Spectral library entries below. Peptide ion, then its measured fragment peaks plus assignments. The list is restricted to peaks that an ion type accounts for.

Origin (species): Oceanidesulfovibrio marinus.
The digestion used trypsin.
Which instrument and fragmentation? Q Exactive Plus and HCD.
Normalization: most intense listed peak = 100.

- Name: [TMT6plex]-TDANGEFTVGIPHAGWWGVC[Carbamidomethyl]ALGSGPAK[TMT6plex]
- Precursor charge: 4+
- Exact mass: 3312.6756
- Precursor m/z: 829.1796
mass | Height | annotation
:-: | :-: | :-:
120.0809 | 28 | immonium F
133.0429 | 22 | immonium C(cam)
159.0914 | 10 | immonium W
230.1699 | 17 | tag ion
232.0748 | 10 | int C[Carbamidomethyl]A
272.6859 | 50 | y3^2+
301.1967 | 11 | y4^2+
345.1578 | 7 | int C[Carbamidomethyl]AL
364.2174 | 11 | y6-H2O^2+
376.2750 | 38 | y1
446.2437 | 8 | b2
447.3119 | 22 | y2
544.3647 | 100 | y3
601.3862 | 61 | y4
688.4167 | 31 | y5
727.4298 | 12 | y6-H2O
745.4398 | 70 | y6
817.3892 | 28 | b6
858.5244 | 11 | y7
941.9688 | 12 | b16^2+
964.4599 | 9 | b7
1035.0081 | 7 | b17^2+
1047.4923 | 10 | b8-H2O
1063.5186 | 22 | b18^2+
1065.5051 | 9 | b8
1113.0511 | 22 | b19^2+
1164.5673 | 8 | b9
1221.5903 | 15 | b10
1228.5852 | 9 | b21^2+
1334.6772 | 19 | b11
Estimated confidence: 0.99

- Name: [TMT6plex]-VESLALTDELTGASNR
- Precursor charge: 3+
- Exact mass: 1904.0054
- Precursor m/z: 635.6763
mass | Height | annotation
:-: | :-: | :-:
102.0553 | 18 | immonium E
175.1189 | 24 | y1
215.1384 | 11 | int LT
217.0819 | 19 | int ES
230.1698 | 31 | tag ion
245.0766 | 20 | int DE
346.1235 | 13 | int TDE
376.1940 | 17 | y3
447.2303 | 15 | y4
504.2518 | 68 | y5
545.3120 | 16 | b3
605.2993 | 79 | y6
658.3965 | 42 | b4
718.3836 | 29 | y7
729.4344 | 100 | b5
842.5186 | 31 | b6
847.4249 | 11 | y8
943.5665 | 10 | b7
962.4501 | 13 | y9
1058.5927 | 13 | b8
1063.4989 | 10 | y10
1187.6353 | 14 | b9
Estimated confidence: 0.99